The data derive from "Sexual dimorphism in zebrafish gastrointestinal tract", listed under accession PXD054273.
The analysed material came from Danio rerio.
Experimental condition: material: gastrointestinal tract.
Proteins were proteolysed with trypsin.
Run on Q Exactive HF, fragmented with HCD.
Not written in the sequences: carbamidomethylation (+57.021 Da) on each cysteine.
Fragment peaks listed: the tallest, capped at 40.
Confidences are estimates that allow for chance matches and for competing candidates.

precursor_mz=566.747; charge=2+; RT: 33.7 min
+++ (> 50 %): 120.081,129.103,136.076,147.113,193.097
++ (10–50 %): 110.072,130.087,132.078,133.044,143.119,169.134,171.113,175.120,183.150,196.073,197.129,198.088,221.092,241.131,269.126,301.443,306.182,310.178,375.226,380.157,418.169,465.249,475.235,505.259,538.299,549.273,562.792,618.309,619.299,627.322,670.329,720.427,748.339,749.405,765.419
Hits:
- (pyro)-QLCENGLCR (90%)
Calculated mass: 1131.4801 Da | Share of listed intensity explained: 15% | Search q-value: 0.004 | From protein: Fibrillin-1 (fbn1, A0AC58HW06) | Precursor neutral mass: 1131.479 Da | Stretches of unproven order: Q1-C3, G6-C8
Fragment matches:
mz,ion
175.120,y1+
133.044,C(cam) immonium
619.299,y5+
197.129,a2+
505.259,y4+
748.339,y6+